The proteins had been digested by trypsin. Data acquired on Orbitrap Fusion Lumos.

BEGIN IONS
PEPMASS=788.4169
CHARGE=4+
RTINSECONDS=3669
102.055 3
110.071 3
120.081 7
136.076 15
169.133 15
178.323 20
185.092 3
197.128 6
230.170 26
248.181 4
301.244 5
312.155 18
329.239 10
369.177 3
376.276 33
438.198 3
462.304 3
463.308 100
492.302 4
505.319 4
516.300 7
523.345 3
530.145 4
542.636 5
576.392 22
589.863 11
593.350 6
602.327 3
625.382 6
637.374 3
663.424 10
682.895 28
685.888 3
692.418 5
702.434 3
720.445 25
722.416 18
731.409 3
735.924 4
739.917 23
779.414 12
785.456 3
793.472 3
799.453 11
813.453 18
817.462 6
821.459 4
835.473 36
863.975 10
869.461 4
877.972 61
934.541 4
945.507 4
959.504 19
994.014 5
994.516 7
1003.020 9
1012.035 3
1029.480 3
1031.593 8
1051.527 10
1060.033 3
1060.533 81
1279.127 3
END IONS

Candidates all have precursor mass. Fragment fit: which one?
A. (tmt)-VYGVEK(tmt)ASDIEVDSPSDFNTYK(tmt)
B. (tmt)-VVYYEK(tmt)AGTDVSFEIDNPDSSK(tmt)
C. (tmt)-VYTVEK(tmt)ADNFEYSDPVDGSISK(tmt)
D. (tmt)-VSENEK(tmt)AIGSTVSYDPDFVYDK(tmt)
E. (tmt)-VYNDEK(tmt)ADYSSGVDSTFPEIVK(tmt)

C; (tmt)-VYTVEK(tmt)ADNFEYSDPVDGSISK(tmt). Series b and y, matched ions: 3 for A, 4 for B, 23 for C, 3 for D and 3 for E.

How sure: 99%
What each peak is: y2 (463.308), b14 2+ (1060.533), b11 2+ (877.972), y6 (835.473), y1 (376.276), b8 2+ (682.895), tag ion (230.170), y5 (720.445), b9 2+ (739.917), y3 (576.392), b12 2+ (959.504), b10 2+ (813.453), int(DPV) (312.155), int(PV-CO) (169.133), imm Y (136.076), b6 2+ (589.863), y4 (663.424), b14-H2O 2+ (1051.527), b1 (329.239), b13 2+ (1003.020), y8 (1031.593), y8 2+ (516.300), b13-NH3 2+ (994.516), imm F (120.081), y6-H2O (817.462), b7 2+ (625.382), b3 (593.350), int(PV) (197.128), b4 (692.418), a1 (301.244), b13-H2O 2+ (994.014), b2 (492.302), b5 (821.459), y7 (934.541), b11-NH3 2+ (869.461), b9-NH3 2+ (731.409), b19-H2O 2+ (1279.127), int(PVDG) (369.177), imm E (102.055), y5-H2O (702.434)